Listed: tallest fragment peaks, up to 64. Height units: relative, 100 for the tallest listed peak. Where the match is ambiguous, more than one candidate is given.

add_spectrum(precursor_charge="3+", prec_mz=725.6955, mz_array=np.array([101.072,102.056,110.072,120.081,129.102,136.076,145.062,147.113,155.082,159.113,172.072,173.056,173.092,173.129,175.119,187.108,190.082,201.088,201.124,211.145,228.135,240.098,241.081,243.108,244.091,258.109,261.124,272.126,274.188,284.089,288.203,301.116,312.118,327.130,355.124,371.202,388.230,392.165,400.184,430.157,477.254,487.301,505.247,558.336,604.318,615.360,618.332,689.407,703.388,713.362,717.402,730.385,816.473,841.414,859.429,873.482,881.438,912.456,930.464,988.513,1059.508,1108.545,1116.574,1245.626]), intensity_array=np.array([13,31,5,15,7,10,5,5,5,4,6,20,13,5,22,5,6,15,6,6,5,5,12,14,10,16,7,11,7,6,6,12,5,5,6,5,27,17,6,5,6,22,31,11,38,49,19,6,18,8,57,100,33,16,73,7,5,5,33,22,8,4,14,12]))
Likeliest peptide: IPYMLVVGDQEAEN(deam)GAVNVR
Chance of being right: 0.99
Modifications: deamidation on N14
Elemental formula: C94H151N25O32S
Share of listed intensity explained: 87%
Backbone bonds with an ion: 17 of 19
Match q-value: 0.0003
Protein: Threonine--tRNA ligase 1 (thrS, P18255)
Protein's organism: Bacillus subtilis
Measured neutral mass: 2174.065 Da
Marked peaks: imm Q 101.072; imm E 102.056; imm Y 136.076; int. GD-CO 145.062; int. GD 173.056; int. EA-CO 173.092; y1+ 175.119; int. EA 201.088; b2+ 211.145; int. GAV 228.135; int. QE-H2O 240.098; int. DQ 244.091; int. QE 258.109; int. PY 261.124; int. VGD 272.126; y2+ 274.188; int. GDQ 301.116; y3-NH3+ 371.202; y3+ 388.230; int. PYM 392.165; int. VGDQ 400.184; int. GDQE 430.157; a4+ 477.254; y4+ 487.301; b4+ 505.247; y5+ 558.336; int. PYMLV 604.318; y6+ 615.360; b5+ 618.332; a6+ 689.407; int. PYMLVV 703.388; y7-NH3+ 713.362; b6+ 717.402; y7+ 730.385; b7+ 816.473; y8-H2O+ 841.414; y8+ 859.429; b8+ 873.482; y9-H2O+ 912.456; y9+ 930.464; b9+ 988.513; y10+ 1059.508; b10+ 1116.574; b11+ 1245.626

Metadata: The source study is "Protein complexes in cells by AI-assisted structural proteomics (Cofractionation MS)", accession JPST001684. The sample is from Bacillus subtilis subsp. subtilis str. 168. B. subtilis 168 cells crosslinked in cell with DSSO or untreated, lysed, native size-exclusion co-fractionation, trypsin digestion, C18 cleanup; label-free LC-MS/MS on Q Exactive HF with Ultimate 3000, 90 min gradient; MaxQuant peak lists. Experimental condition: strain: 168. Proteolysis was carried out with trypsin.